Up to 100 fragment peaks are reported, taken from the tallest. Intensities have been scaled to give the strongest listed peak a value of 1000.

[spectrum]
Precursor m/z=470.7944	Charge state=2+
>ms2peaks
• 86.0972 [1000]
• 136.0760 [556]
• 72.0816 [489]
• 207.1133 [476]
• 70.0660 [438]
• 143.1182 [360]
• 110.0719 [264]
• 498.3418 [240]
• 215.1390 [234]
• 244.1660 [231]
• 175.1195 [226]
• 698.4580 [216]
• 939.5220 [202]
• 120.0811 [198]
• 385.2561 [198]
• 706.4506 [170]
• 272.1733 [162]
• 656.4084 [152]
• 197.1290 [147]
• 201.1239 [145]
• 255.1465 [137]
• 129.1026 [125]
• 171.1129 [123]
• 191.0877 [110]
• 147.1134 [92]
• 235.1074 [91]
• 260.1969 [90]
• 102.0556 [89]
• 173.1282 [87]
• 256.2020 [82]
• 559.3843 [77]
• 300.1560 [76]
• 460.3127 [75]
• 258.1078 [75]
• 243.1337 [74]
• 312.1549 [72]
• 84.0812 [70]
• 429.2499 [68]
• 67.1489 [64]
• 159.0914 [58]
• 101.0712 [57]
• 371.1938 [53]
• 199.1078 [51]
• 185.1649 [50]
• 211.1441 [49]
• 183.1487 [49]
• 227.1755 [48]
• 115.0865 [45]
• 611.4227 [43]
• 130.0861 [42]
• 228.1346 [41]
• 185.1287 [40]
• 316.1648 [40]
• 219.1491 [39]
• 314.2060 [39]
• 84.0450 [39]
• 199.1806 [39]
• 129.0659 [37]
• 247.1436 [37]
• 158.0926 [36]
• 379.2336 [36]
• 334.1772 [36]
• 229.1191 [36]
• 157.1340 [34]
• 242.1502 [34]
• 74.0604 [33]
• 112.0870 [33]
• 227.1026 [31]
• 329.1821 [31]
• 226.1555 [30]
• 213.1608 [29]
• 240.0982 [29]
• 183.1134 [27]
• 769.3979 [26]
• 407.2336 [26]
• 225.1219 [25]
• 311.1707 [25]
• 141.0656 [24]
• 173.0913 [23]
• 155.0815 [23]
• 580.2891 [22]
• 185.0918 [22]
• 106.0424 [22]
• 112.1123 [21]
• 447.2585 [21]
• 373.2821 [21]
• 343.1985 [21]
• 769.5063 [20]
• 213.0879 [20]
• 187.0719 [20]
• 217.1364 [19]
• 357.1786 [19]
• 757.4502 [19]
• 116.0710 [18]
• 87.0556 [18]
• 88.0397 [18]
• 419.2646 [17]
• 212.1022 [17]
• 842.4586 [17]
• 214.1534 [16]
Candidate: ELSLLLPR
Confidence in the match: 99%
Modified residues: none; Formula: C43H77N11O12; Calculated monoisotopic mass: 939.5753 Da; Precursor mass error: -1.1 ppm; Share of listed intensity explained: 34%; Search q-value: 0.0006; Protein: Phosphinothricin N-acetyltransferase (bar, A0ABY3ZBT8); Taxon: Streptomyces rimosus; Observed mass: 939.574 Da
Peak identities:
ion	m/z
y1 +R	175.1195
y2 +P	272.1733
y3 +L	385.2561
y4 +L	498.3418
y5 +L	611.4227
y6 +S	698.4580
b2 +EL	243.1337
y1-17	158.0926
y2-17	255.1465
b2-18	225.1219
b3-18	312.1549
a1	102.0556
a2	215.1390
int LSL	314.2060
P immonium	70.0660
E-18 immonium	84.0450
L/I immonium	86.0972
R-17 immonium	112.0870

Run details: Organism(s): Streptomyces rimosus subsp. rimosus. Conditions of this sample: material: cells. Proteolysis: trypsin. Which instrument? Q Exactive HF. Charge deconvolution was applied to those fragments whose charge was readable.